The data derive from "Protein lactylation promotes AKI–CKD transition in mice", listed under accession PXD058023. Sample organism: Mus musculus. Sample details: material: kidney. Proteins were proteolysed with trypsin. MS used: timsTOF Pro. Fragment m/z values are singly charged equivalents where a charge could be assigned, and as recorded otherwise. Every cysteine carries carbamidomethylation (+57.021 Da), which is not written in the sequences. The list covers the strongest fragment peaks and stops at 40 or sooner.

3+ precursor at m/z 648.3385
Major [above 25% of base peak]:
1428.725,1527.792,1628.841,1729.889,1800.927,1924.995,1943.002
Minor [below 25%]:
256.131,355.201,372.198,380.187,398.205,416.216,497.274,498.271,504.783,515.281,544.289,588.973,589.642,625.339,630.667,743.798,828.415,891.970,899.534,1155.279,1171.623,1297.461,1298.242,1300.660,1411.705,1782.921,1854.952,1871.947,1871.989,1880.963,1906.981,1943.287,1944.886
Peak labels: 504.78 is y8^2+, 1171.62 is y9, 1300.66 is y10, 1428.73 is y11, 1527.79 is y12, 1628.84 is y13, 1729.89 is y14, 1800.93 is y15, 1871.95 is y16, 416.22 is b5, 515.28 is b6, 1411.71 is y11-NH3, 1782.92 is y15-H2O, 1854.95 is y16-NH3, 398.21 is b5-H2O, 497.27 is b6-H2O, 1943.00 is prec
Peptide call: AAATTVQEYLK[hydroxyisobutyryl]THPGNR
How sure: 0.85
Chemical formula: C84H135N25O28 | Calculated monoisotopic mass: 1941.9908 Da | Backbone bonds with an ion: 9 of 16 | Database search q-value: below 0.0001 | Protein match: Villin-1 (Vil1, Q62468) | Location: 673-689 | Organism: Mus musculus | Precursor neutral mass: 1941.994 Da